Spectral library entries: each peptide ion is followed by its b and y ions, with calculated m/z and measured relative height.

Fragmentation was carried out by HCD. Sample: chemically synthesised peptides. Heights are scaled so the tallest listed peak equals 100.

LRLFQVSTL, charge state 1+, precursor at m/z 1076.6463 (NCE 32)
-----
270.192  9 <b2>
383.277  4 <b3>
530.345  11 <b4>
658.404  5 <b5>
757.472  7 <b6>
844.504  8 <b7>
945.552  11 <b8>
963.562  100 <y8>
-----

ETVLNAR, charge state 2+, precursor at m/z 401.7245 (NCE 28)
-----
175.119  9 <y1>
231.098  8 <b2>
237.145  4 <y4++>
246.156  19 <y2>
286.679  6 <y5++>
360.199  81 <y3>
473.283  100 <y4>
572.352  49 <y5>
673.399  5 <y6>
-----

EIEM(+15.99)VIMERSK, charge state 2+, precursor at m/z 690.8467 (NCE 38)
-----
147.113  11 <y1>
234.145  3 <y2>
243.134  100 <b2>
372.177  12 <b3>
382.210  3 <y6++>
390.246  19 <y3>
519.289  22 <y4>
650.329  68 <y5>
763.413  80 <y6>
862.482  43 <y7>
1009.517  3 <y8>
1138.559  9 <y9>
-----

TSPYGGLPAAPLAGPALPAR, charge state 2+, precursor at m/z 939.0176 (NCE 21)
-----
175.119  2 <y1>
286.140  1 <b3>
343.209  16 <y3>
449.203  1 <b4>
456.293  1 <y4>
481.793  1 <y10++>
506.225  1 <b5>
563.246  3 <b6>
601.356  5 <y13++>
624.383  3 <y6>
657.898  3 <y14++>
676.330  59 <b7>
681.404  8 <y7>
686.409  1 <y15++>
714.920  1 <y16++>
752.441  3 <y8>
773.383  1 <b8>
844.420  5 <b9>
844.978  55 <y18++>
865.525  1 <y9>
888.494  2 <y19++>
915.457  20 <b10>
962.578  33 <y10>
1033.615  8 <y11>
1104.652  3 <y12>
1125.594  1 <b12>
1196.631  4 <b13>
1201.705  100 <y13>
1253.652  1 <b14>
1314.789  2 <y14>
1371.811  3 <y15>
1421.742  1 <b16>
1428.832  3 <y16>
1534.826  5 <b17>
1591.896  1 <y17>
-----

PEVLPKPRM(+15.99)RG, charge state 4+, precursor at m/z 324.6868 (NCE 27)
-----
227.103  68 <b2>
232.140  1 <y2>
286.497  13 <y7+++>
316.668  51 <y5++>
324.192  6 <y8+++>
326.171  83 <b3>
380.716  22 <y6++>
429.242  100 <y7++>
439.255  14 <b4>
485.784  25 <y8++>
535.319  5 <y9++>
536.308  4 <b5>
-----

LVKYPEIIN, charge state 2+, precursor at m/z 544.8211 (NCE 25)
-----
133.061  71 <y1>
213.160  19 <b2>
246.145  35 <y2>
341.255  4 <b3>
359.229  2 <y3>
365.710  3 <b6++>
422.252  19 <b7++>
478.794  9 <b8++>
488.271  2 <y4>
488.279  2 <y8++>
504.318  12 <b4>
585.324  11 <y5>
601.371  2 <b5>
730.413  25 <b6>
748.388  10 <y6>
843.497  100 <b7>
876.483  60 <y7>
956.582  47 <b8>
975.551  8 <y8>
-----

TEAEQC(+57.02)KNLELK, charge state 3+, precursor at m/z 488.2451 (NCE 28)
-----
147.113  13 <y1>
231.098  20 <b2>
260.197  16 <y2>
516.779  3 <y8++>
581.300  8 <y9++>
616.819  100 <y10++>
681.340  31 <y11++>
744.461  3 <y6>
904.492  8 <y7>
1032.551  2 <y8>
-----

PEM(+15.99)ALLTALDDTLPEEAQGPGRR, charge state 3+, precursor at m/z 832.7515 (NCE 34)
-----
175.119  77 <y1>
227.103  67 <b2>
374.138  60 <b3>
445.175  52 <b4>
548.778  23 <y10++>
558.259  21 <b5>
655.844  84 <y12++>
713.358  85 <y13++>
770.871  13 <y14++>
827.413  42 <y15++>
862.932  43 <y16++>
913.456  91 <y17++>
969.998  100 <y18++>
999.497  12 <y9>
1026.540  46 <y19++>
1062.058  44 <y20++>
1096.549  13 <y10>
1135.576  25 <y21++>
-----

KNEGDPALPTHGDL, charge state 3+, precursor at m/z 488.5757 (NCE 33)
-----
132.102  15 <y1>
243.145  3 <b2>
247.129  2 <y2>
272.622  2 <b5++>
304.150  1 <y3>
320.158  36 <y6++>
321.148  21 <b6++>
356.667  2 <b7++>
372.188  3 <b3>
376.701  4 <y7++>
413.209  1 <b8++>
429.209  3 <b4>
441.209  52 <y4>
460.745  2 <y9++>
542.257  14 <y5>
544.236  82 <b5>
639.310  95 <y6>
641.289  13 <b6>
666.813  1 <b13++>
712.326  100 <b7>
752.394  14 <y7>
823.431  2 <y8>
825.410  5 <b8>
-----

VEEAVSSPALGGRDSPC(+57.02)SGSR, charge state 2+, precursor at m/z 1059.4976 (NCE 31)
-----
175.119  15 <y1>
229.118  11 <b2>
358.161  15 <b3>
429.198  23 <b4>
528.266  12 <b5>
663.288  12 <y6>
708.836  18 <y14++>
750.320  100 <y7>
752.352  19 <y15++>
845.402  9 <y17++>
865.347  15 <y8>
880.921  51 <y18++>
945.442  45 <y19++>
1009.963  8 <y20++>
1368.675  72 <b14>
1455.707  9 <b15>
-----

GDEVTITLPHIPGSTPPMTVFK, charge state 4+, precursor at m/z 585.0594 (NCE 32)
-----
147.113  13 <y1>
173.056  50 <b2>
197.128  5 <y3++>
294.181  13 <y2>
302.098  67 <b3>
361.699  4 <y6++>
393.250  2 <y3>
401.167  15 <b4>
410.225  100 <y7++>
494.297  2 <y4>
502.214  11 <b5>
541.297  2 <y15+++>
581.302  4 <y11++>
615.298  4 <b6>
625.338  4 <y5>
706.374  5 <y13++>
722.391  66 <y6>
722.394  66 <y20+++>
754.900  6 <y14++>
811.442  4 <y15++>
819.443  23 <y7>
829.430  2 <b8>
861.966  4 <y16++>
1018.566  3 <y19++>
1161.597  10 <y11>
1176.626  2 <b11>
-----